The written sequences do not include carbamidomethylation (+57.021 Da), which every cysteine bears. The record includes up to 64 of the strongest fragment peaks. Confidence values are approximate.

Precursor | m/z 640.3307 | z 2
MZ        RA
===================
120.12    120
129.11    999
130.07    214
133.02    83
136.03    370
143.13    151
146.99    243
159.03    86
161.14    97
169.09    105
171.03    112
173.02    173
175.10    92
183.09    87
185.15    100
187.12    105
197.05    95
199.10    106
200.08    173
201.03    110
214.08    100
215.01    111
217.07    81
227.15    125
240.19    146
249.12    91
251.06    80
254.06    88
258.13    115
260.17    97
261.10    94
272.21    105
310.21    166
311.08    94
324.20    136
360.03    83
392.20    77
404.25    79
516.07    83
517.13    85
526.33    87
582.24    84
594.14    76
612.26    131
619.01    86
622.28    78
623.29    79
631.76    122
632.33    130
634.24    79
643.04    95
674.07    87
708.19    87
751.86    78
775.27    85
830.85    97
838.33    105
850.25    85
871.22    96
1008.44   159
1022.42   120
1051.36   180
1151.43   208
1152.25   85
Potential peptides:
#1 KESYSIYVYK, 0.90
PTMs: none; Molecular formula: C61H90N12O18; Calculated mass: 1278.6496 Da; Explained intensity: 31%; Cleavages seen: 6 of 9; Observed mass: 1278.647 Da
Peak annotations: y1+ 146.99; y2+ 310.21; y8+ 1022.42; y9+ 1151.43; b2+ 258.13; b6+ 708.19; b7+ 871.22; y1-H2O+ 129.11; y3-NH3+ 392.20; imm(Y) 136.03; y9+ iso1 1152.25

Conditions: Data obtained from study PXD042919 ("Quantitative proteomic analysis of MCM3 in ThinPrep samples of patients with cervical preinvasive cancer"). Biological source: Homo sapiens. Pilot clinical proteomics study testing whether proteins measured in residual ThinPrep cervical cytology samples (notably MCM3 and EVPL) can discriminate women with no lesion (NILM), ASC-US and low-grade lesion or worse (≥LSIL). These runs are the label-free DDA shotgun analyses of individual patient ThinPrep samples, measured in monthly batches on two Orbitrap instruments; targeted PRM was used for quantification. Proteolytic enzyme: trypsin. Expect fragment mass errors of up to 0.5 m/z.